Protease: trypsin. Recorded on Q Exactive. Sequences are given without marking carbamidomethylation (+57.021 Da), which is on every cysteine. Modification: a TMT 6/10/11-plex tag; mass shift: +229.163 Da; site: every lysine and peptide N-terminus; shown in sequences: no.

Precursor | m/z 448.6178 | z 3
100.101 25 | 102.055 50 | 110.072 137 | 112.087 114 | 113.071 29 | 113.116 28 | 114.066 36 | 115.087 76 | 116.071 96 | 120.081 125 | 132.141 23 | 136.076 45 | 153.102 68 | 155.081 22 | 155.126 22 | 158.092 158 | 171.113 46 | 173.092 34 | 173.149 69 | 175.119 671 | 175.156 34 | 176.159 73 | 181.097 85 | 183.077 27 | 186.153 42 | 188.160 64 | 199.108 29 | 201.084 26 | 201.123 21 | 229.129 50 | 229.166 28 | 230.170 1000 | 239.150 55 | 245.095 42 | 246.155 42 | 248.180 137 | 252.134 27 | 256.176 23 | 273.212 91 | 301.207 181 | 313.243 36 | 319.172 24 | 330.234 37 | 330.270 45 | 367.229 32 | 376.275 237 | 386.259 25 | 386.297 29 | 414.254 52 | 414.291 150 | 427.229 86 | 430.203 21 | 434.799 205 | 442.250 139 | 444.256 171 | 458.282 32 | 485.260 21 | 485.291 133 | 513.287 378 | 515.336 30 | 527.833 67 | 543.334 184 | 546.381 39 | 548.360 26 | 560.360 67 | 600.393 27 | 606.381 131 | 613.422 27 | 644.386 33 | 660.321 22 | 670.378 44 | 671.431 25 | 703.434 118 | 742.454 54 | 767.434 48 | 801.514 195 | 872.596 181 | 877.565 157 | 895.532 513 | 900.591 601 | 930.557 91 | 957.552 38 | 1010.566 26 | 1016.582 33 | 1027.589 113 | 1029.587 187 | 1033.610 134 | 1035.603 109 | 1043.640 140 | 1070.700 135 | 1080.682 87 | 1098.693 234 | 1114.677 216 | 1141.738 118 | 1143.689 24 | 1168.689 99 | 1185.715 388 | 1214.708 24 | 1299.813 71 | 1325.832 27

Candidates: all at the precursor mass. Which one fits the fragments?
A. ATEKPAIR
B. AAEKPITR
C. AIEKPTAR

AIEKPTAR (C).

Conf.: 0.99
Assignments: imm E (102.055), imm R-NH3 (112.087), y1-NH3+ (158.092), y1+ (175.119), y2-NH3+ (229.129), whole tag (230.170), y2+ (246.155), a1+ (273.212), b1+ (301.207), a2+ (386.297), b2+ (414.291), y4-NH3+ (427.229), y4+ (444.256), a3+ (515.336), b3+ (543.334), IEK internal (600.393), y5+ (801.514), a4+ (872.596), b4+ (900.591), y6+ (930.557), y7+ (1043.640), a6+ (1070.700), b6-H2O+ (1080.682), b6+ (1098.693)